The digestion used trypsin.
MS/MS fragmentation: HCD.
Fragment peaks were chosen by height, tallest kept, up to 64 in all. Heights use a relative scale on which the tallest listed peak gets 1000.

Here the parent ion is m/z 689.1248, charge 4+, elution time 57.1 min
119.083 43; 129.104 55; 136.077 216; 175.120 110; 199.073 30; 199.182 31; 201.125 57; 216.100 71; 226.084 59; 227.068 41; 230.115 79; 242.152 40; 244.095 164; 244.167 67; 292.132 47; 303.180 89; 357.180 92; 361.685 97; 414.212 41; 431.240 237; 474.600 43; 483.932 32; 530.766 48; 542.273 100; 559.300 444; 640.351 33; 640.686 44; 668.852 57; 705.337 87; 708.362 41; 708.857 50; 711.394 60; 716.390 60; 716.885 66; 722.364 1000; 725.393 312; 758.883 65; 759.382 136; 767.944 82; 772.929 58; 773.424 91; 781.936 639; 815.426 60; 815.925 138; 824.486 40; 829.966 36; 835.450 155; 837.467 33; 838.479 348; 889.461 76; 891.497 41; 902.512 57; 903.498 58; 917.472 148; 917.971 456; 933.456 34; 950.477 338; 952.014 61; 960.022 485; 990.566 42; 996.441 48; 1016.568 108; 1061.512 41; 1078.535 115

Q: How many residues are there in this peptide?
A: Peptide length = 21 residues.

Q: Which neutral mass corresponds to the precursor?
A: Subtract 1.00728 from the m/z and multiply the result by 4: 2752.470 Da.

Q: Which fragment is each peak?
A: 175.12: y(1) +R; 303.18: y(2) +Q; 431.24: y(3) +Q; 559.30: y(4) +Q; 722.36: y(5) +Y; 361.69: y(5)(2+); 835.45: y(6) +I; 950.48: y(7) +D; 1078.54: y(8) +Q; 891.50: b(6); 990.57: b(7) +V; 668.85: b(10)(2+) +MNT; 725.39: b(11)(2+) +L; 483.93: b(11)(3+); 781.94: b(12)(2+) +L; 838.48: b(13)(2+) +I; 902.51: b(14)(2+) +Q; 960.02: b(15)(2+) +D; 640.35: b(15)(3+); 1016.57: b(16)(2+) +I; 414.21: y(3)-NH3; 542.27: y(4)-NH3; 705.34: y(5)-NH3; 933.46: y(7)-NH3; 1061.51: y(8)-NH3; 530.77: y(8)-H2O(2+); 716.39: b(11)-H2O(2+); 716.89: b(11)-NH3(2+); 772.93: b(12)-H2O(2+); 773.42: b(12)-NH3(2+); 829.97: b(13)-NH3(2+); 216.10: int. NT; 242.15: int. IQ; 244.10: int. QD; 292.13: int. YQ; 357.18: int. IQD; 136.08: Imm-Y; 640.69: b(15)(3+) isotope

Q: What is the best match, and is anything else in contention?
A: KYREWKVMNTLLIQDIYQQQR
Estimated probability: 99%
Runners-up: n/a

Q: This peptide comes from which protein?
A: Interactor protein for cytohesin exchange factors 1 (IPCEF1, Q8WWN9), residues 389 to 409 (other genes whose proteins hold it: 1).